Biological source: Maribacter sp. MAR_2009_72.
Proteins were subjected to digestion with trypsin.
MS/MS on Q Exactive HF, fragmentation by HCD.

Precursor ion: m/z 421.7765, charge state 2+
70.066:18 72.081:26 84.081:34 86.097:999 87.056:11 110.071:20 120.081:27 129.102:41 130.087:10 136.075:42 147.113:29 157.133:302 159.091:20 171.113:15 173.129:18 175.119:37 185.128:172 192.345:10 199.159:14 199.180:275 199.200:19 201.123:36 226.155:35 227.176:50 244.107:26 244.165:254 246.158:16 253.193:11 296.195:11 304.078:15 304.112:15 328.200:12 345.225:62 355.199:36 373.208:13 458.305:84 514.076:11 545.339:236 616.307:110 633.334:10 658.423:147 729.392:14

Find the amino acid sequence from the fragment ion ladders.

The precursor is at m/z 421.7765, its charge is 2+, and its neutral mass is 841.538 Da.

y ladder as read from the C-terminus, with water plus a proton (19.018) as the base:
y1 175.119: +156.101 = R
y2 246.158: +71.039 = A
y3 345.225: +99.067 = V
y4 458.305: +113.080 = L/I
y5 545.339: +87.034 = S
y6 658.423: +113.084 = L/I
The whole peptide (MH+) lies 184.12 above the last y ion, matching possibly A + L/I (order not shown)

These singly charged ions give only part of the sequence: {184.12}LSLVAR. I and L are not distinguished.

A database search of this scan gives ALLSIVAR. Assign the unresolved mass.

AL weighs 184.121, for the gap of 184.12.
Calculated mass 841.539 Da; observed 841.538 Da.

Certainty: 99%
Annotated peaks: Imm-V = 72.081, Imm-L/I = 86.097, a2 = 157.133, internal VA = 171.113, internal LS-28 = 173.129, y1 = 175.119, b2 = 185.128, internal LL-28 = 199.180, internal LS = 201.123, internal LL = 227.176, y2 = 246.158, y3-17 = 328.200, y3 = 345.225, y4 = 458.305, y5 = 545.339, y6 = 658.423